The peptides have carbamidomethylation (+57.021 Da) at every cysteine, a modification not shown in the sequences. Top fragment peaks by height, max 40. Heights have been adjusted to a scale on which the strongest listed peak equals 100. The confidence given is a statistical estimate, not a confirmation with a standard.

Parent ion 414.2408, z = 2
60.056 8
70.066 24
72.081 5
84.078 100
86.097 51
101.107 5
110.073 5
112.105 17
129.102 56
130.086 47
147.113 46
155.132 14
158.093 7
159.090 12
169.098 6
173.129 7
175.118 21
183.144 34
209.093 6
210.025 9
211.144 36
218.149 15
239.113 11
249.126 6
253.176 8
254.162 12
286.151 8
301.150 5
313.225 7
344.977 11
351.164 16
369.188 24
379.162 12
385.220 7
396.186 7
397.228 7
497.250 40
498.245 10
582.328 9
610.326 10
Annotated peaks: imm(P) at 70.066, imm(L/I) at 86.097, imm(K) at 101.107, y1-H2O at 129.102, y1-NH3 at 130.086, y1 at 147.113, y2 at 218.149, b4^2 at 249.126, b2 at 254.162, y3-H2O at 313.225, b3 at 369.188, b4 at 497.250, b5 at 610.326
Candidates:
* RPDQLAK (prob. 0.95)
PTMs: none
Calculated monoisotopic mass: 826.4661 Da
Precursor mass error: +1.1 ppm
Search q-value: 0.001
Protein: DUF2179 domain-containing protein (SP_1111, A0A0H2UPY2)
Residues: 206-212
Observed mass: 826.467 Da

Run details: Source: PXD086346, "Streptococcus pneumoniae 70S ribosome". Species of origin: Streptococcus pneumoniae TIGR4. Sample details: strain: TIGR4; material: purified 70S ribosome; extract: in-gel trypsin digest, three gel slices. The proteins had been digested by trypsin. MS instrument: Q Exactive HF.